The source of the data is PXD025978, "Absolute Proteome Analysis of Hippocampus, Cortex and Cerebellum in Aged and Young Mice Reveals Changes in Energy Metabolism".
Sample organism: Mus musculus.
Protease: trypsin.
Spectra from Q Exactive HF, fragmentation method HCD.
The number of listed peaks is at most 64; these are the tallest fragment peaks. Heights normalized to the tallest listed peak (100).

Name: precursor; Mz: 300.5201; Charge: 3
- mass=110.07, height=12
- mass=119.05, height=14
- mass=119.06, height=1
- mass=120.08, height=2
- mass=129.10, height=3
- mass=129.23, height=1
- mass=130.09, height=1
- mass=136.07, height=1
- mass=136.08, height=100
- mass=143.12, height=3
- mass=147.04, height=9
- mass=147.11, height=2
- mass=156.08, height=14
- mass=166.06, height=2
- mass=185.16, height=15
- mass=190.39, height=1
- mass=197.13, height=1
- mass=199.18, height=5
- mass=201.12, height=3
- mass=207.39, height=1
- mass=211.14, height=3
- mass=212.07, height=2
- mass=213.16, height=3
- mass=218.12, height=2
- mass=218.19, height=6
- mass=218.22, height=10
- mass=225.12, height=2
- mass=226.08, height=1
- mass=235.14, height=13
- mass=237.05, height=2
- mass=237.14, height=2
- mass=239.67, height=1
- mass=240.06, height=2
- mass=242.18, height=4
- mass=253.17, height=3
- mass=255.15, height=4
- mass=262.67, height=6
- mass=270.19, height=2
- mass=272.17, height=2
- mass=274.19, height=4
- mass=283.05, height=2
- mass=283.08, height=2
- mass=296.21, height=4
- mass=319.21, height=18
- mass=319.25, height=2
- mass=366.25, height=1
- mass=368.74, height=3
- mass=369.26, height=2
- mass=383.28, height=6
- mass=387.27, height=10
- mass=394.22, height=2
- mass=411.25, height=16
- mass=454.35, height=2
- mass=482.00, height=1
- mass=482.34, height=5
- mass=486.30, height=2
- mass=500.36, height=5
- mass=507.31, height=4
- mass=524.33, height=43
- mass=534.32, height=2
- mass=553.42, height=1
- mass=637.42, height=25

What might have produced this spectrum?
YVLIRVH
Confidence in the match: confident, 99%
Other contenders: none in contention

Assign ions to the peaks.
mz,ion
110.07,immonium H
136.08,immonium Y
156.08,y1
185.16,int(VL-CO)
213.16,int(VL)
235.14,a2
237.14,y2-H2O
255.15,y2
262.67,y4²⁺
270.19,int(IR)
319.21,y5²⁺
368.74,y6²⁺
369.26,int(IRV)
383.28,int(LIR)
394.22,y3-NH3
411.25,y3
482.34,int(VLIR)
507.31,y4-NH3
524.33,y4
637.42,y5

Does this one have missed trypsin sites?
Missed after R5; count 1.

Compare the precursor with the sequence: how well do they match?
The expected m/z is 300.5202, making the error -0.4 ppm.